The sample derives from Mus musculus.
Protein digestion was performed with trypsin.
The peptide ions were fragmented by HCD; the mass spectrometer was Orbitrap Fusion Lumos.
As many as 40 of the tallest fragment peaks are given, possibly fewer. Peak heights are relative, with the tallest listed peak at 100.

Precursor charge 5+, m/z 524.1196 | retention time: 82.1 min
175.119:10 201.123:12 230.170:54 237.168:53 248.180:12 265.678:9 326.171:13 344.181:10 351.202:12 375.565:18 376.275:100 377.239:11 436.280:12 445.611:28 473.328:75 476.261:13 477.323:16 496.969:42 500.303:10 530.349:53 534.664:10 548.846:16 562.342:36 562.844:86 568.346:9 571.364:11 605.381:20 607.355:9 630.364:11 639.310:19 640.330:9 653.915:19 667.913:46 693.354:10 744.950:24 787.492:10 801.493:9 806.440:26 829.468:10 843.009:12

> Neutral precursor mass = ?
With 1.00728 as the proton mass, (m/z − 1.00728) × 5 = 2615.562 Da.

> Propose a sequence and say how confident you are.
[+229.1629]-EIGTHK[+229.1629]PLPGITVGDIGPK[+229.1629] - high

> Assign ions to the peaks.
- 201.123: TV internal
- 230.170: intact tag
- 237.168: y2^2+
- 265.678: y3^2+
- 375.565: b6^3+
- 376.275: y1
- 445.611: b8^3+
- 473.328: y2
- 496.969: b10^3+
- 530.349: y3
- 534.664: b11^3+
- 562.844: b6^2+
- 568.346: b12^3+
- 630.364: b4
- 667.913: b8^2+
- 744.950: b10^2+
- 801.493: b11^2+
- 843.009: b12-H2O^2+

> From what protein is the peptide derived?
Peroxisomal acyl-coenzyme A oxidase 1 (Acox1, Q9R0H0), residues 211 to 229; the same sequence is also encoded elsewhere (other genes: 2).

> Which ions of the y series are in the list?
y1, y2 and y3.

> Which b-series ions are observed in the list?
b4, b6, b8, b10, b11 and b12.